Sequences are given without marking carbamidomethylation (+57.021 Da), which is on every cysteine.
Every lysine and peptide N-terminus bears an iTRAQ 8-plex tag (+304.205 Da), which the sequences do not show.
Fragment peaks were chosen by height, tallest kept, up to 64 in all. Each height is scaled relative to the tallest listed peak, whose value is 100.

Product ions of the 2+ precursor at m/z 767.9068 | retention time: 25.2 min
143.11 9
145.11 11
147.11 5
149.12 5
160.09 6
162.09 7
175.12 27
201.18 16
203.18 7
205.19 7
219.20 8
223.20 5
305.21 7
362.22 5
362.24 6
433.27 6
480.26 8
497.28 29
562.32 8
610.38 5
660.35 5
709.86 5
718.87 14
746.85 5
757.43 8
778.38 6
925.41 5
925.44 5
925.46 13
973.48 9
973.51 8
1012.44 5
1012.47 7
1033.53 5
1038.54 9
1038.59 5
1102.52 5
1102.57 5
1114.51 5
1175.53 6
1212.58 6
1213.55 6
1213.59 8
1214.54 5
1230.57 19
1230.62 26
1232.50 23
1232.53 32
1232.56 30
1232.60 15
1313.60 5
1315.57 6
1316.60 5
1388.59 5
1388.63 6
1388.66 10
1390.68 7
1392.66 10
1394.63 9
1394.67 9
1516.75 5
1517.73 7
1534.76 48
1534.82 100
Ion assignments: y1+ (175.12); y5+ (497.28); y6+ (610.38); y7+ (757.43); y9+ (973.51); y10+ (1102.57); b1+ (433.27); b2+ (562.32); b4+ (778.38); b5+ (925.46); b6+ (1038.54); y5-NH3+ (480.26); prec+ (1534.82)
Interpretation: QESEFLPPAGR (99%)
Source protein: Protein transport protein Sec31A (SEC31A, A0ABI7YAX8) | Location: 549-559 | Species: Felis catus | Measured neutral mass: 1533.799 Da | Order not shown by the fragments: S3-E4, P7-G10

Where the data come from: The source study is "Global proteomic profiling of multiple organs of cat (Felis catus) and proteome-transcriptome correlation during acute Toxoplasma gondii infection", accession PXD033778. Organism: Felis catus. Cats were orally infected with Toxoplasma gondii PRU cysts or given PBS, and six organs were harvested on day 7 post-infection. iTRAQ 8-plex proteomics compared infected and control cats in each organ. Digestion protease: trypsin. What were the spectra measured on? TripleTOF 5600.